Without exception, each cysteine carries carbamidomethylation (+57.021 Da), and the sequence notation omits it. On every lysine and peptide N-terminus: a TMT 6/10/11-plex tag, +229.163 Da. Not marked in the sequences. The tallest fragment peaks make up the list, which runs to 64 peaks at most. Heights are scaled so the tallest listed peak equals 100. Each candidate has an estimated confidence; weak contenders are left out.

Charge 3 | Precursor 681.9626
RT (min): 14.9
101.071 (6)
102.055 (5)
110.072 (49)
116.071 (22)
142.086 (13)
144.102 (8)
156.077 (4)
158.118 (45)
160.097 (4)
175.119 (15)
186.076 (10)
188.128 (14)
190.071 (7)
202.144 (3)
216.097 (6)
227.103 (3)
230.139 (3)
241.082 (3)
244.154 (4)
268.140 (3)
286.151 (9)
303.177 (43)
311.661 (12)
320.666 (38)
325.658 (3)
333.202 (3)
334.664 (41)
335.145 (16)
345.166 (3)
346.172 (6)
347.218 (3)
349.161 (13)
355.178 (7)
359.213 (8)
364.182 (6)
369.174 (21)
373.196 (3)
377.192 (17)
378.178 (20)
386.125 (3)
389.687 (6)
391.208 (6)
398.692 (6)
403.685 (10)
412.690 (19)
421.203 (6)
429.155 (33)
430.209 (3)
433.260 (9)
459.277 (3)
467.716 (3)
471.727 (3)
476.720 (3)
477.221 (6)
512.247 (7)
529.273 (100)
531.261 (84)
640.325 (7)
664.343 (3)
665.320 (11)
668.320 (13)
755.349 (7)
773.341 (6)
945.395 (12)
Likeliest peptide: EGDHSSQEGDEDPEQR [almost certain]
Mods: only the fixed ones; Molecular formula: C77[13C]4H123N24[15N]O37; Calculated monoisotopic mass: 2042.8616 Da; Mass error: +2.1 ppm; Intensity explained: 56%; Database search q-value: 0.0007; From protein: Histidine-rich calcium-binding protein (Hrc, Q9WVE4); Taxon: Mus musculus
Peaks accounted for: 175.119 is y1; 303.177 is y2; 529.273 is y4; 773.341 is y6; 945.395 is y8; 359.213 is b1; 531.261 is b3; 668.320 is b4; 334.664 is b4++; 755.349 is b5; 378.178 is b5++; 286.151 is y2-NH3; 512.247 is y4-NH3; 325.658 is b4-H2O++; 369.174 is b5-H2O++; 412.690 is b6-H2O++; 476.720 is b7-H2O++; 640.325 is a4; 216.097 is int. SQ; 227.103 is int. PE; 101.071 is immonium Q; 102.055 is immonium E; 110.072 is immonium H

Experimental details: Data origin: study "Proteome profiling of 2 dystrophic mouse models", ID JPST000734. The specimen is from Mus musculus. Muscle cryosections lysed in SDS, filter-aided digestion with trypsin, TMT10plex labelling, IPG-IEF pH 3.7-4.9 peptide fractionation; nanoLC C18 with DMSO/formic acid gradient, Q Exactive data-dependent top-5 HCD. Sample conditions: strain: C57BL/6 background; material: tibialis anterior muscle; health: mixed: healthy and Duchenne muscular dystrophy models; multiplexed genotypes: wild type, mdx, mdx52 (3 mice each); fraction: IEF fraction 07. Proteolytic enzyme: trypsin. Acquired on Q Exactive with HCD.